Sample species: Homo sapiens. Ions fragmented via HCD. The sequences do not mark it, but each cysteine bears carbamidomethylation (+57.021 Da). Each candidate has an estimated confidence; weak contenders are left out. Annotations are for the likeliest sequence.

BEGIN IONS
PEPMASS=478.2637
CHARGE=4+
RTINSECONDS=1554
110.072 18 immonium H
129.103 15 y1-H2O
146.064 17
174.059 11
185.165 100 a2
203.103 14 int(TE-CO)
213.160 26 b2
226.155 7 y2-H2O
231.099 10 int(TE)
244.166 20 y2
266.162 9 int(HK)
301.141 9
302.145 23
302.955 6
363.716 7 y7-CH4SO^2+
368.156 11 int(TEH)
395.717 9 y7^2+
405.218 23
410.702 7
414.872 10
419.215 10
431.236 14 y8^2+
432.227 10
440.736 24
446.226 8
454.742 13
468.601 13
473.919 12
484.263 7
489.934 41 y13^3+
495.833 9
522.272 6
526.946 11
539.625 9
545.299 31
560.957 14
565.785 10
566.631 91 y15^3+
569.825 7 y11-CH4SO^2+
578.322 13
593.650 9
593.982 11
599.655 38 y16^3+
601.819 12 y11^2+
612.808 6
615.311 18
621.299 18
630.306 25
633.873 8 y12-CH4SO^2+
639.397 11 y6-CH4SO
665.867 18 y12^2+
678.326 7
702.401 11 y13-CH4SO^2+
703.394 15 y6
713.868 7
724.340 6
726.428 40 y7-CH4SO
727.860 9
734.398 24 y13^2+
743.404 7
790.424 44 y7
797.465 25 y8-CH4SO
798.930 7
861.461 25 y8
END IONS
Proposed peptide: IVTEHKNNLASGM(ox)RVPK
P(correct): 0.99
Runners-up: none in contention
Molecular formula: C81H140N26O25S | Calculated monoisotopic mass: 1909.0204 Da | Precursor error: +2.8 ppm | Bonds covered: 9 of 16 | Organism: Homo sapiens | Neutral mass: 1909.026 Da | Order not shown by the fragments: T3-E4, N7-L9, G12-V15, P16-K17